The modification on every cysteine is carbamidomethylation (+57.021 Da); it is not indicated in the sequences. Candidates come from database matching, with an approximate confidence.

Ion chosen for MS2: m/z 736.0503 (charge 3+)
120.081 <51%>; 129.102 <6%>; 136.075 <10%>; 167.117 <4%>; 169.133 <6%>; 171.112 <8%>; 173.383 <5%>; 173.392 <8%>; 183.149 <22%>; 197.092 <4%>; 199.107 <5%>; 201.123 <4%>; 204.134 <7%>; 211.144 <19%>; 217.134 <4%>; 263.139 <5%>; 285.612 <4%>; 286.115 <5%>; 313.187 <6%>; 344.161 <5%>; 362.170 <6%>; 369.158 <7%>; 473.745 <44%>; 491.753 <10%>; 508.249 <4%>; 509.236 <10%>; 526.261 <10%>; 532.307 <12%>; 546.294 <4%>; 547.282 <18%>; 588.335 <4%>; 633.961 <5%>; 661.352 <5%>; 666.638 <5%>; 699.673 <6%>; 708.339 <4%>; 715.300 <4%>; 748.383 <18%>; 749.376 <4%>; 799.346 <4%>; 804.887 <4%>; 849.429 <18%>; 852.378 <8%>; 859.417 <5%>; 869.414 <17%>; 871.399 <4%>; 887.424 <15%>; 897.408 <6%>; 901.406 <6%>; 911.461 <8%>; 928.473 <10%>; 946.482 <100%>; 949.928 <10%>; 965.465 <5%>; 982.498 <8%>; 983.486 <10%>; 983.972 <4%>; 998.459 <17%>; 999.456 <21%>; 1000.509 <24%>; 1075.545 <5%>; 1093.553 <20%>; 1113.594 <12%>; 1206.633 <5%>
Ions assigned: 204.134 is y2 | 532.307 is y6 | 661.352 is y7 | 748.383 is y8 | 849.429 is y9 | 946.482 is y10 | 473.745 is y10++ | 1093.553 is y11 | 547.282 is y11++ | 1206.633 is y12 | 526.261 is b6 | 887.424 is b9 | 1000.509 is b10 | 1113.594 is b11 | 129.102 is y1-H2O | 201.123 is y4-NH3++ | 928.473 is y10-H2O | 1075.545 is y11-H2O | 508.249 is b6-H2O | 509.236 is b6-NH3 | 869.414 is b9-H2O | 982.498 is b10-H2O | 983.486 is b10-NH3 | 171.112 is internal GL | 199.107 is internal PT | 344.161 is internal PYT-H2O | 362.170 is internal PYT | 588.335 is internal PYTLL | 120.081 is imm F | 136.075 is imm Y
Possible sequences:
- SGPVNAPYTLLFPTSEGGLTGK - 90%
Chemical formula: C100H156N24O32
Calculated monoisotopic mass: 2205.1317 Da
Mass error: -1.2 ppm
Intensity explained: 66%
Bond coverage: 10 of 21
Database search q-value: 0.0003
Precursor neutral mass: 2205.129 Da

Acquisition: Sample conditions: organism: human gut microbiota; material: fecal microbes (stool). The proteins had been digested by trypsin. Data were collected with HCD fragmentation on Orbitrap Fusion.